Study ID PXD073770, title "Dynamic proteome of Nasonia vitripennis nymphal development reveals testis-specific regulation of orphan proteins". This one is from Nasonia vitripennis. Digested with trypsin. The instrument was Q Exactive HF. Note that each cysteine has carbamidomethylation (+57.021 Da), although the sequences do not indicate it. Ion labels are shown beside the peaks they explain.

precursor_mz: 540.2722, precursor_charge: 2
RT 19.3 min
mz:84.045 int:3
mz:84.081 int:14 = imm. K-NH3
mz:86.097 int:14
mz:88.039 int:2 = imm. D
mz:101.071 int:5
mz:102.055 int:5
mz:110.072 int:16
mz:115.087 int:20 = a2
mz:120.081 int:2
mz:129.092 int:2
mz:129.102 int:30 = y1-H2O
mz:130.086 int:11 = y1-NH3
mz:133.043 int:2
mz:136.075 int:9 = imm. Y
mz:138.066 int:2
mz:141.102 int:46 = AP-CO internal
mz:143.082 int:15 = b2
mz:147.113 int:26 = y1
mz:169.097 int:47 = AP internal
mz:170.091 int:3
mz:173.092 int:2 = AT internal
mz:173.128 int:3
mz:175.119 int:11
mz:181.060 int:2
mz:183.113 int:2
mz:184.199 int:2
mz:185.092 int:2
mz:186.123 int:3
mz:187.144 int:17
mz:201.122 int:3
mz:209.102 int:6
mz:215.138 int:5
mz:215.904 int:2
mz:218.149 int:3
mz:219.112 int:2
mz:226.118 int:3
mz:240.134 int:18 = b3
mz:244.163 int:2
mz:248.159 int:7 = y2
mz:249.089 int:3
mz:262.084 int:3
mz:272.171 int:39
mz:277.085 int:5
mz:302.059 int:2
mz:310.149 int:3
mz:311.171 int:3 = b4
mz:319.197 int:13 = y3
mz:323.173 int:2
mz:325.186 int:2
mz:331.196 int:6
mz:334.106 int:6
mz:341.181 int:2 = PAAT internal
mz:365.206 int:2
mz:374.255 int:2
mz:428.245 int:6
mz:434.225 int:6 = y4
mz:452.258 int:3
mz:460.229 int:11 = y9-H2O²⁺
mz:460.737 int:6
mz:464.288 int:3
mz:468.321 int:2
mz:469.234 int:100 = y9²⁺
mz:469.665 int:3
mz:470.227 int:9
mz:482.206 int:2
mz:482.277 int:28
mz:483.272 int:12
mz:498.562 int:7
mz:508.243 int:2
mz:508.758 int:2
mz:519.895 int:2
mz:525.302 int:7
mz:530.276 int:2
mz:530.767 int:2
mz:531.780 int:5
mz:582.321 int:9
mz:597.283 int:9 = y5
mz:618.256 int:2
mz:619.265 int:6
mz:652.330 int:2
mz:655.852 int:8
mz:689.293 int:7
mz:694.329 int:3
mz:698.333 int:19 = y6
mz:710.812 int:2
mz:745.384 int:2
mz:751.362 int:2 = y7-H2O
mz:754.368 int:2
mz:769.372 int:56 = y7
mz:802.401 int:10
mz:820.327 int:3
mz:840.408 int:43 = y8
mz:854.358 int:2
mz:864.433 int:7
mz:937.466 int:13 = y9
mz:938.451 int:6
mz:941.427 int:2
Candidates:
* AAPAATYDATK (near certain, 99%)
Modified residues: none
Chemical formula: C47H74N12O17
Backbone bonds with an ion: 9 of 10
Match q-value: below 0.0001